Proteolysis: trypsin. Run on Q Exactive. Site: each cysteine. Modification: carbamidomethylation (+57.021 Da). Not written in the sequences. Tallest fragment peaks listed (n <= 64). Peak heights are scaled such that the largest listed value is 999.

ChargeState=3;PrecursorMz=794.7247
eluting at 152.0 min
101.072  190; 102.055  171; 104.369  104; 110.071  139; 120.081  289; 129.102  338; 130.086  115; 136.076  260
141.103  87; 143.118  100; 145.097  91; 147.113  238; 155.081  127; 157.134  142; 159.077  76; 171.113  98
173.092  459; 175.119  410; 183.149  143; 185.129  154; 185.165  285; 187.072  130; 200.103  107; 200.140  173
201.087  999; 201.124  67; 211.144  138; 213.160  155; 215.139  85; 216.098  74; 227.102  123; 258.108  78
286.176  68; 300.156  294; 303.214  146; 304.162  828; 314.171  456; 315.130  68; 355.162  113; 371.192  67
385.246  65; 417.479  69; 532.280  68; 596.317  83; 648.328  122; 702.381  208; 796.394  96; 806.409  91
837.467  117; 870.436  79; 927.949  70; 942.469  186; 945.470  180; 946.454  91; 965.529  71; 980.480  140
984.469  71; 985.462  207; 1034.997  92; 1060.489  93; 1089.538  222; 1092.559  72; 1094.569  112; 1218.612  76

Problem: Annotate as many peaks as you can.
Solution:
175.119 → y1
304.162 → y2
532.280 → y4
702.381 → y6
945.470 → y9
1060.489 → y10
806.409 → y15^2+
870.436 → y16^2+
927.949 → y17^2+
985.462 → y18^2+
1034.997 → y19^2+
201.087 → b2
314.171 → b3
984.469 → b9
173.092 → a2
286.176 → a3
143.118 → int AV-CO
159.077 → int AD-CO
171.113 → int AV
183.149 → int PL-CO
185.165 → int LV-CO
187.072 → int AD
211.144 → int PL
213.160 → int LV
258.108 → int ADA
315.130 → int GADA
101.072 → Imm-Q
102.055 → Imm-E

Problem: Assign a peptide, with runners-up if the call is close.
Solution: AELVDDQGRPLQDGADAVIDER (confidence 0.99)
Probable second peptide in the scan: LADAQFFFETDRK, charge 2, m/z 794.39; its peaks: y1 147.113, b2 185.129, b3 300.156, y2 303.214, b4 371.192, y5 648.328, y7 942.469, y8 1089.538